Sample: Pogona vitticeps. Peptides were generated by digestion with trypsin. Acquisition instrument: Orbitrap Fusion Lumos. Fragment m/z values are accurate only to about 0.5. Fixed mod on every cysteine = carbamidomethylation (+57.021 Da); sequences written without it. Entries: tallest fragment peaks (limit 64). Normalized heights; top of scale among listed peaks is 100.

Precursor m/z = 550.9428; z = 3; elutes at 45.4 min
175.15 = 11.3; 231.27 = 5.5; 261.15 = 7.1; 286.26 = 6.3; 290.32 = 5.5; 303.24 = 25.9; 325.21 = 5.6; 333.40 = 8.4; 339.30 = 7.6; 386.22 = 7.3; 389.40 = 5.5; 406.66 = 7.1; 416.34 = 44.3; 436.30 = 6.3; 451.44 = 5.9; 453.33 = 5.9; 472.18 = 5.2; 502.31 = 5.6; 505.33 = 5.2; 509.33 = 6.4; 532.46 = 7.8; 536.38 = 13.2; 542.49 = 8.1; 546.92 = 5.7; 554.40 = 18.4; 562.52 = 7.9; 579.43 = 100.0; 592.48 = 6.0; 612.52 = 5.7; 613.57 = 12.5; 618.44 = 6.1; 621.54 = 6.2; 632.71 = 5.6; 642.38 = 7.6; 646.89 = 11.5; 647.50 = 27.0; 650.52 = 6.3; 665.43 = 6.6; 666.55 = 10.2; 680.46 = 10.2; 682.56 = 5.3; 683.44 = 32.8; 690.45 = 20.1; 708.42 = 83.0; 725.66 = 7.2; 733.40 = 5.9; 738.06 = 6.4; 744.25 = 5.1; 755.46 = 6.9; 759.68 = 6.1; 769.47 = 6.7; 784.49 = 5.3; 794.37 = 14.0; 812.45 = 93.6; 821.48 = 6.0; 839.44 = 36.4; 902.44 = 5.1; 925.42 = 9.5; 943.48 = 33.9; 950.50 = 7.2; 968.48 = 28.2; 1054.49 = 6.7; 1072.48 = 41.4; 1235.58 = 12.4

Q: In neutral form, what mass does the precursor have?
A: 1649.807 Da, obtained as 3 × (m/z − 1.00728).

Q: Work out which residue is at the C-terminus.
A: The residue is arginine (R).

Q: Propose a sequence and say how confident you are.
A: KPINTEEMEYIQR
ID confidence: high

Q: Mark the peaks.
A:
m/z 175.15: y_1+
m/z 303.24: y_2+
m/z 416.34: y_3+
m/z 579.43: y_4+
m/z 290.32: y_4++
m/z 708.42: y_5+
m/z 839.44: y_6+
m/z 968.48: y_7+
m/z 339.30: b_3+
m/z 453.33: b_4+
m/z 554.40: b_5+
m/z 683.44: b_6+
m/z 812.45: b_7+
m/z 406.66: b_7++
m/z 943.48: b_8+
m/z 472.18: b_8++
m/z 1072.48: b_9+
m/z 1235.58: b_10+
m/z 618.44: b_10++
m/z 286.26: y_2-NH3+
m/z 690.45: y_5-H2O+
m/z 950.50: y_7-H2O+
m/z 436.30: b_4-NH3+
m/z 536.38: b_5-H2O+
m/z 665.43: b_6-H2O+
m/z 333.40: b_6-H2O++
m/z 794.37: b_7-H2O+
m/z 925.42: b_8-H2O+
m/z 1054.49: b_9-H2O+

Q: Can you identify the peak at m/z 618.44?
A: m/z 618.44 is due to b_10++, that is, the first 10 residues (KPINTEEMEY), charge 2+.

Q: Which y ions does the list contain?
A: y1, y2, y3, y4, y5, y6 and y7.